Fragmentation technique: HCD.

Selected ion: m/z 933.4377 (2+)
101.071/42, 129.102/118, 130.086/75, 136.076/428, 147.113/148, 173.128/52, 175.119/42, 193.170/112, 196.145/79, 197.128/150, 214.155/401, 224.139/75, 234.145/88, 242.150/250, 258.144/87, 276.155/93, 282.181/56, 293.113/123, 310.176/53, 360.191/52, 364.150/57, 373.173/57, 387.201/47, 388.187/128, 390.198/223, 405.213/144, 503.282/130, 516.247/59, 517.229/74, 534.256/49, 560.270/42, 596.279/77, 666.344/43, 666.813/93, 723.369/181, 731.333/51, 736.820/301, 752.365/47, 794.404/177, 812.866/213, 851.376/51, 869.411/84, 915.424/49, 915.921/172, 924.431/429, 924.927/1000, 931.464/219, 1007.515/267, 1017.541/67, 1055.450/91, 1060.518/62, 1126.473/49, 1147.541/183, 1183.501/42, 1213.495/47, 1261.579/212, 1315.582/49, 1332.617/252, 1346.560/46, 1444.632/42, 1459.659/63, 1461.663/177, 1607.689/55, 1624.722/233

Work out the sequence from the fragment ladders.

Since the precursor at m/z 933.4377 has charge 2+, its neutral mass is 1864.861 Da.

We read the y series from the C-terminus, starting from water plus a proton (19.018):
y1 147.113: +128.095 = K
y2 276.155: +129.042 = E
y3 390.198: +114.043 = N
y4 503.282: +113.084 = L/I
y5 666.344: +163.062 = Y
y6 723.369: +57.025 = G
y7 794.404: +71.035 = A
y8 931.464: +137.060 = H
y10 1147.541: +216.077 = a gap that may be D + T, or E + S (this step gives no order)
y11 1261.579: +114.038 = N
y12 1332.617: +71.038 = A
y13 1461.663: +129.046 = E
y14 1624.722: +163.059 = Y
From the final y ion to the full peptide (MH+): 241.15 = a gap that may be L/I + Q (this step gives no order)

Stepping through the b ions from the N-terminus, beginning from a proton (1.007):
b2 242.150: +241.143 = a gap that may be L/I + Q (this step gives no order)
b3 405.213: +163.063 = Y
b4 534.256: +129.043 = E

Result: (241.143 Da)YEAN(216.077 Da)HAGYLNEK, incomplete where a mass is shown. Each L may be isoleucine.

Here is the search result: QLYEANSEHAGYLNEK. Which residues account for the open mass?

QL weighs 241.143, for the gap of 241.143.
SE weighs 216.075, for the gap of 216.077.
Its calculated mass is 1864.859 Da, and the precursor gives 1864.861.

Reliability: near certain
Peak labels: 147.11 is y1; 276.16 is y2; 390.20 is y3; 503.28 is y4; 666.34 is y5; 723.37 is y6; 794.40 is y7; 931.46 is y8; 1147.54 is y10; 1261.58 is y11; 1332.62 is y12; 666.81 is y12(2+); 1461.66 is y13; 731.33 is y13(2+); 1624.72 is y14; 812.87 is y14(2+); 869.41 is y15(2+); 242.15 is b2; 405.21 is b3; 534.26 is b4; 129.10 is y1-18; 130.09 is y1-17; 258.14 is y2-18; 373.17 is y3-17; 1315.58 is y12-17; 1444.63 is y13-17; 1607.69 is y14-17; 224.14 is b2-18; 387.20 is b3-18; 388.19 is b3-17; 516.25 is b4-18; 517.23 is b4-17; 1055.45 is b9-17; 1126.47 is b10-17; 1183.50 is b11-17; 1346.56 is b12-17; 1459.66 is b13-17; 851.38 is b15-18(2+); 101.07 is a1; 214.16 is a2; 924.43 is p-18(2+); 924.93 is p-17(2+); 293.11 is internal-YE; 364.15 is internal-YEA; 136.08 is imm(Y)